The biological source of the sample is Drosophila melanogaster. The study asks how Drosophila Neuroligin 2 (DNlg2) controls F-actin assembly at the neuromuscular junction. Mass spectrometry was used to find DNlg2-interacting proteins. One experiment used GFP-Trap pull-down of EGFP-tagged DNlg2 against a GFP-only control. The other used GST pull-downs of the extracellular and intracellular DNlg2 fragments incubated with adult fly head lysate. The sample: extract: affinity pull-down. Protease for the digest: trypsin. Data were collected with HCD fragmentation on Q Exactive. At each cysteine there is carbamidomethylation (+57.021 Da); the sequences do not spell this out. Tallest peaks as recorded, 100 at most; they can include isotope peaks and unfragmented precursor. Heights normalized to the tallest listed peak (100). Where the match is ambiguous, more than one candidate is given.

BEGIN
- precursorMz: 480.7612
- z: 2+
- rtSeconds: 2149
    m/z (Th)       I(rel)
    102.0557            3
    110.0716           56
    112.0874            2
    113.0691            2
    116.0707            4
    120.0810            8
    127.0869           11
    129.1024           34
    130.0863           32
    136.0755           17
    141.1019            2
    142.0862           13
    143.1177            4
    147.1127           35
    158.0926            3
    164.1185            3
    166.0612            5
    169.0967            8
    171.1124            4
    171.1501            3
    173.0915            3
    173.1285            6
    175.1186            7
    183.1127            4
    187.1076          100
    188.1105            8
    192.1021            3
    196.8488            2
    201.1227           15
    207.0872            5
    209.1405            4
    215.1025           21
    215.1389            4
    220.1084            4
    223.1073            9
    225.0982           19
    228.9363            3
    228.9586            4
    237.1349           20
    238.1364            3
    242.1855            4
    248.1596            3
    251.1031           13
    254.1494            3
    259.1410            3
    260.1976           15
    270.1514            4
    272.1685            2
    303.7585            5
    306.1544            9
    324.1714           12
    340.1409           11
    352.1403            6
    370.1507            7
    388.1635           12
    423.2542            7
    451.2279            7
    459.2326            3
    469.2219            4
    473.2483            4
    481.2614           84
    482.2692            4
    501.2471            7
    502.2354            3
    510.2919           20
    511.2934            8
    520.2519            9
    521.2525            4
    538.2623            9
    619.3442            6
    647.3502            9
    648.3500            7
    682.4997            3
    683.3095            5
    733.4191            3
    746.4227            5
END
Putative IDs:
#1 DVVHSYLK (prob. 0.99)
Mods: none
Theoretical neutral mass: 959.5076 Da
Precursor error: +0.2 ppm
Explained intensity: 62%
Bond coverage: 6 of 7
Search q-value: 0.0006
Protein's organism: Drosophila melanogaster
Residues whose order the peaks leave open: D1-V2
What each peak is: 110.0716 [imm H], 129.1024 [y1-H2O], 130.0863 [y1-NH3], 136.0755 [imm Y], 147.1127 [y1], 187.1076 [a2], 188.1105 [a2 13C], 207.0872 [int. HS-H2O], 209.1405 [int. VH-CO], 215.1025 [b2], 223.1073 [int. SY-CO], 225.0982 [int. HS], 237.1349 [int. VH], 238.1364 [int. VH 13C], 242.1855 [y2-H2O], 251.1031 [int. SY], 260.1976 [y2], 370.1507 [int. HSY-H2O], 388.1635 [int. HSY], 451.2279 [b4], 501.2471 [int. HSYL], 510.2919 [y4], 511.2934 [y4 13C], 520.2519 [b5-H2O], 521.2525 [b5-H2O 13C], 538.2623 [b5], 647.3502 [y5], 648.3500 [y5 13C], 683.3095 [b6-H2O], 746.4227 [y6]